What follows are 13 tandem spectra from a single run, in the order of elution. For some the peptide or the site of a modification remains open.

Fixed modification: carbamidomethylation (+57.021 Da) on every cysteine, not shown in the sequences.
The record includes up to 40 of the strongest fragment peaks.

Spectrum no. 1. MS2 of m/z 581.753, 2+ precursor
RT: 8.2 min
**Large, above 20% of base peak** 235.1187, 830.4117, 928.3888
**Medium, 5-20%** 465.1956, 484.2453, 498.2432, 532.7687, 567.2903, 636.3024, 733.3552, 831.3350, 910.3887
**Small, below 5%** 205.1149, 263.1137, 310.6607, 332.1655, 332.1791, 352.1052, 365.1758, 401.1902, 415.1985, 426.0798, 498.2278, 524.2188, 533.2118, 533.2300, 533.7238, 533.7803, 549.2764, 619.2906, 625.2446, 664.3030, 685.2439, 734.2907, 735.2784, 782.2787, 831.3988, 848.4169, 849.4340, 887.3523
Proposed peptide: PHPPS[Phospho]PGHEK (90%)
Peaks accounted for: 567.2903 -> y5, 734.2907 -> y6, 831.3350 -> y7, 928.3888 -> y8, 533.2300 -> y9^2, 235.1187 -> b2, 332.1655 -> b3, 887.3523 -> b8, 549.2764 -> y5-H2O, 636.3024 -> y6-H3PO4, 733.3552 -> y7-H3PO4, 830.4117 -> y8-H3PO4, 910.3887 -> y8-H2O, 484.2453 -> y9-H3PO4^2, 524.2188 -> y9-H2O^2, 498.2432 -> b5-H3PO4, 532.7687 -> prec-H3PO4^2

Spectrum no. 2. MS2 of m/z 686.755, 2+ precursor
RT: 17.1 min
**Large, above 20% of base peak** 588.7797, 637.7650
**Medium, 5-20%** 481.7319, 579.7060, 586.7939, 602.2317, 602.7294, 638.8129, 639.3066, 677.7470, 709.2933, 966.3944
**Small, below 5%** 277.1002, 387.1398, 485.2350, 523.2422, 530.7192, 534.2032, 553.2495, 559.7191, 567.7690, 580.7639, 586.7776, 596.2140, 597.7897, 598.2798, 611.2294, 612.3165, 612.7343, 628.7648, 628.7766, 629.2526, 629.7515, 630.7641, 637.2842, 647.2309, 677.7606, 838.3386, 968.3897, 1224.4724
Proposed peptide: none found

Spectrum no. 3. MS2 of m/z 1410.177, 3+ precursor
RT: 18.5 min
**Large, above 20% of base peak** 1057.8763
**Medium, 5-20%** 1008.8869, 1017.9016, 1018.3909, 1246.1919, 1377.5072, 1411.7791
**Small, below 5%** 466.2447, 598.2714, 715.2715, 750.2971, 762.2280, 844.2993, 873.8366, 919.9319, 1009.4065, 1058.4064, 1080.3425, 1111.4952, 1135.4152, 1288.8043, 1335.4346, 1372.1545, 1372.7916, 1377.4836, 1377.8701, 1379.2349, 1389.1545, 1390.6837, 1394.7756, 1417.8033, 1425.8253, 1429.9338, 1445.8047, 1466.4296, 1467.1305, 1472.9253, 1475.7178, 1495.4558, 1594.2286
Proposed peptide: S[Phospho]DEVNCSCHSQGLVECRNGQCIPSTFQCDGDEDCK (15%) / SDEVNCSCHSQGLVECRNGQCIPS[Phospho]TFQCDGDEDCK (10%) / SDEVNCSCHS[Phospho]QGLVECRNGQCIPSTFQCDGDEDCK (10%) / SDEVNCS[Phospho]CHSQGLVECRNGQCIPSTFQCDGDEDCK (10%)
Too few site-determining ions to place the modification firmly.
Peaks accounted for, taking the likeliest candidate: 1008.8869 -> y17^2, 1135.4152 -> b19^2

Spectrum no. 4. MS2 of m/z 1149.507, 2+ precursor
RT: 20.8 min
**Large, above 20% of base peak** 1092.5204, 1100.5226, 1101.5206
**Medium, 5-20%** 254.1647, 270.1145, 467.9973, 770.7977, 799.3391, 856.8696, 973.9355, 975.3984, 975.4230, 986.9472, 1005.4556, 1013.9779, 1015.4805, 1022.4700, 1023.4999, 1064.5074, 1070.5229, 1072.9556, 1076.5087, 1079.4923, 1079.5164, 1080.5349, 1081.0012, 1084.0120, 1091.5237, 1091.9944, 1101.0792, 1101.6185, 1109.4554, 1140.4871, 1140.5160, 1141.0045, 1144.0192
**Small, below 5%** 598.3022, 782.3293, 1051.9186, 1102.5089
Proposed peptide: none found

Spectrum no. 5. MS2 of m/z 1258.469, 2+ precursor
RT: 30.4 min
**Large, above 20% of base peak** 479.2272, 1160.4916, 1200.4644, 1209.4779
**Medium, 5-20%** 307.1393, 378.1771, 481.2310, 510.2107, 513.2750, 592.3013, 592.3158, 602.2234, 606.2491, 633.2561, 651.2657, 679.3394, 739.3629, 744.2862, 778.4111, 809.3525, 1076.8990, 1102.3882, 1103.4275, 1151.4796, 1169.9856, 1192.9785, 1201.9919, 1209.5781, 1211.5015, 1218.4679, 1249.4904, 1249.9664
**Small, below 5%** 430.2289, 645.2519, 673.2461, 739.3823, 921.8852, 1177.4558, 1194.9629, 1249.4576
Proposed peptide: no peptide assigned

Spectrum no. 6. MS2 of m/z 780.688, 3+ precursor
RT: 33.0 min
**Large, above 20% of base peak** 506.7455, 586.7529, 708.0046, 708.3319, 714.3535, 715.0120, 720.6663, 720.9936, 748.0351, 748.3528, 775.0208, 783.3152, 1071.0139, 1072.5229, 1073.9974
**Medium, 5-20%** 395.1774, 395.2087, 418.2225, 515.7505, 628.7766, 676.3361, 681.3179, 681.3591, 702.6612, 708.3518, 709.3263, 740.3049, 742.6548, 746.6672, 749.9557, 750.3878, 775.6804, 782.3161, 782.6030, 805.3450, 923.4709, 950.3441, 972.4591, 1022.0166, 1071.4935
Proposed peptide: none found

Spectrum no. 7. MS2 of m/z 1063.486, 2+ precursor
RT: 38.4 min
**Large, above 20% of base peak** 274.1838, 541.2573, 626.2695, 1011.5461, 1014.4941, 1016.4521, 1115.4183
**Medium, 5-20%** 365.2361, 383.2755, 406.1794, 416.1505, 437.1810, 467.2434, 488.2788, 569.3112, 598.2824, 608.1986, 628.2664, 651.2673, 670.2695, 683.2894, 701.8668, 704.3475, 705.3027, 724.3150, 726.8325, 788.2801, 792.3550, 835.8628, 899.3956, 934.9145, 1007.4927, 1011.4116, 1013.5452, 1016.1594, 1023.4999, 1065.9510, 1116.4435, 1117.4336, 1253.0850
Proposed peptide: unidentified

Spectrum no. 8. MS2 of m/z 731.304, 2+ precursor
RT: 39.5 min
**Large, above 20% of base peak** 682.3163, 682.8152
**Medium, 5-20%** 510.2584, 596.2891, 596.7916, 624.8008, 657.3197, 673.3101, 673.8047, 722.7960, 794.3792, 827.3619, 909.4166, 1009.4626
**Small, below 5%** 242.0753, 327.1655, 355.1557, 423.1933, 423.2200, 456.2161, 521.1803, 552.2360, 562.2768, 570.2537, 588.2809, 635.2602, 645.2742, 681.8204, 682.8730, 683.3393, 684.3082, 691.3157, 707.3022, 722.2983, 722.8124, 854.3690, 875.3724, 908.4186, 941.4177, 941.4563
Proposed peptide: none found

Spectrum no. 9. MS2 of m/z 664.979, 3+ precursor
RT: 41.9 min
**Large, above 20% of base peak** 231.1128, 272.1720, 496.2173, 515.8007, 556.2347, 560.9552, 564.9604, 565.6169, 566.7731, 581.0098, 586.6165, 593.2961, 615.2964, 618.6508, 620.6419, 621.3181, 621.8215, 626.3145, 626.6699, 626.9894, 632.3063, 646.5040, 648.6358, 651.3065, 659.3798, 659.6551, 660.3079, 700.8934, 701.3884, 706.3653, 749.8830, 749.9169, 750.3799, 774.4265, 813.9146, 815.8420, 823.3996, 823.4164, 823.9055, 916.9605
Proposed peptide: no peptide assigned

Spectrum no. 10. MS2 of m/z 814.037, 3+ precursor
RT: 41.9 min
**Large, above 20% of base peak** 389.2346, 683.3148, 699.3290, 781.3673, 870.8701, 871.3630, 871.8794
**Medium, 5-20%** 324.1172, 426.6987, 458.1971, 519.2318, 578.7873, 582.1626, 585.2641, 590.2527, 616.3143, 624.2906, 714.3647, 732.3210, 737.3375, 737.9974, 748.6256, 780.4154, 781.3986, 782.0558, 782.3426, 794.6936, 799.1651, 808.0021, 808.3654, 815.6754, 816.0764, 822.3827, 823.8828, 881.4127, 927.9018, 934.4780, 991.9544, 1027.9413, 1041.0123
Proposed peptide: no confident match

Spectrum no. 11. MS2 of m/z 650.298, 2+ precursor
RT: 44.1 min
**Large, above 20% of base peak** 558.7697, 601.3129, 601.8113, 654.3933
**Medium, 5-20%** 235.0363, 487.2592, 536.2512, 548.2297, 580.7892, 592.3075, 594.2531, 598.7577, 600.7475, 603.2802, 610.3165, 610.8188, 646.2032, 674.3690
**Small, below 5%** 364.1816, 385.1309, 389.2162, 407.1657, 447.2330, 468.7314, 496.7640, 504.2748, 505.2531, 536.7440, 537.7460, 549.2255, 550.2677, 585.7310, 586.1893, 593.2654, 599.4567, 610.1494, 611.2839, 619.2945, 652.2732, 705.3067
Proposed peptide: no peptide assigned

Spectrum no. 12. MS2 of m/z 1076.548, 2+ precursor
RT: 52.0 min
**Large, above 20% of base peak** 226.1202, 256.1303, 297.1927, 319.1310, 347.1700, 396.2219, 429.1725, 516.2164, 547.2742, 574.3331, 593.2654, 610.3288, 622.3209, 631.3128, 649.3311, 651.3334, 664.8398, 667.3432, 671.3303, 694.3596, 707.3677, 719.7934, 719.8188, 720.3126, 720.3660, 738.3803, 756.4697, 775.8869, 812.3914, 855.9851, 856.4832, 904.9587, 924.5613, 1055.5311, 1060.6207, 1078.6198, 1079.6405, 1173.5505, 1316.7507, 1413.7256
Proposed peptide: not identified

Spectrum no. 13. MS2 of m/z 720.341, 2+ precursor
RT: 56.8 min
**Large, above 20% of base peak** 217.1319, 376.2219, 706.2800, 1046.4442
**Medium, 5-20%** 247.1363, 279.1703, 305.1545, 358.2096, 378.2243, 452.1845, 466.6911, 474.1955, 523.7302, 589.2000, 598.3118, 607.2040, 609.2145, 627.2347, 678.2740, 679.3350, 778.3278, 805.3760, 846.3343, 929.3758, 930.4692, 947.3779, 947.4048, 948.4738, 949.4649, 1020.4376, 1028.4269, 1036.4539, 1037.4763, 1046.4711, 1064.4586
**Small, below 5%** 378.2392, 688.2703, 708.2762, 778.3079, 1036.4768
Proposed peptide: unassigned

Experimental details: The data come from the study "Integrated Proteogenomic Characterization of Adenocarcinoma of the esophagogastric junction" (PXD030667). The specimen is from Homo sapiens. The digesting enzyme was trypsin. Data were collected on autoflex.